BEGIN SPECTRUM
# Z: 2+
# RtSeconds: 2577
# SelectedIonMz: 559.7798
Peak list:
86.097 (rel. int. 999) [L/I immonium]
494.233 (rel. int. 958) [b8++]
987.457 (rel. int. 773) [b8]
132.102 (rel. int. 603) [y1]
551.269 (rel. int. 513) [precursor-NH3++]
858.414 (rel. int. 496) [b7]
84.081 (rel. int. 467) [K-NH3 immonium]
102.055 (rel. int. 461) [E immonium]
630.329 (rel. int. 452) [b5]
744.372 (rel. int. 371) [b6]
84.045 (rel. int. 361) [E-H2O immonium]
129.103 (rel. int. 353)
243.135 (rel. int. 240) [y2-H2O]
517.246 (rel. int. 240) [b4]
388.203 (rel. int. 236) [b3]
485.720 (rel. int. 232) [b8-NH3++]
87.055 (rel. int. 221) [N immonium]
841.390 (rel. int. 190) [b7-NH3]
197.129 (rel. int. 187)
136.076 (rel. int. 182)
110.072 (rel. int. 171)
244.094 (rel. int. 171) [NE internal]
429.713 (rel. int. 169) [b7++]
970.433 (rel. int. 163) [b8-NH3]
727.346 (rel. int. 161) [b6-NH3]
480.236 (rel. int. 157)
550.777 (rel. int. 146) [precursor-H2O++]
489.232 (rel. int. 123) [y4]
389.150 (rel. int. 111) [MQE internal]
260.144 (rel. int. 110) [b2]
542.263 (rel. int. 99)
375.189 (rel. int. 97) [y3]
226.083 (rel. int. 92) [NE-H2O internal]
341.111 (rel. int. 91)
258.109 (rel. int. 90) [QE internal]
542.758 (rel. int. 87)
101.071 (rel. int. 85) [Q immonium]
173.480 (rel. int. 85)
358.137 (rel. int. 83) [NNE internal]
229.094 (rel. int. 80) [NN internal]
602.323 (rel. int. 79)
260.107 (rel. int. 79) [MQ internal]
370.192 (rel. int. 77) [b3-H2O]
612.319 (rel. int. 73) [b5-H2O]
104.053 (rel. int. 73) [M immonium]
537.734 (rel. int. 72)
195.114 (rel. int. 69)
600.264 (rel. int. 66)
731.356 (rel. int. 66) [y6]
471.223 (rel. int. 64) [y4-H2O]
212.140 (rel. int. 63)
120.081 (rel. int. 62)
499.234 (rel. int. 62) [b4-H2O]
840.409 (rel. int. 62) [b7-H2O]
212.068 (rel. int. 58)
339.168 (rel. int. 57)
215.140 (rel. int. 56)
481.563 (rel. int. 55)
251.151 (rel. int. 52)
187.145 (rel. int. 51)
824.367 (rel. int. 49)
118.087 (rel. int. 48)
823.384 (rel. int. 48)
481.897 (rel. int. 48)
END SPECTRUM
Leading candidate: KMQELNNEI (prob. 99%)
Modifications: none | Monoisotopic mass: 1117.5438 Da | Share of listed intensity explained: 81% | Protein match: Anillin (ANLN, Q9NQW6) | Residues: 719-727 | Taxon: Homo sapiens | Stretches of unproven order: K1-M2

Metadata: Sampled organism(s): Homo sapiens. Recorded for this sample: run type: fraction series; strain: SK-N-MC expressing HLA-A*02:01; material: cells; health: Ewing sarcoma; treatment: interferon gamma; dose: 100 IU/mL; time: 24 h; extract: HLA class I peptides (bb7.2 immunoprecipitation); fraction: 5. The peptides were measured without protease digestion. MS instrument: Orbitrap Fusion | fragmentation: HCD.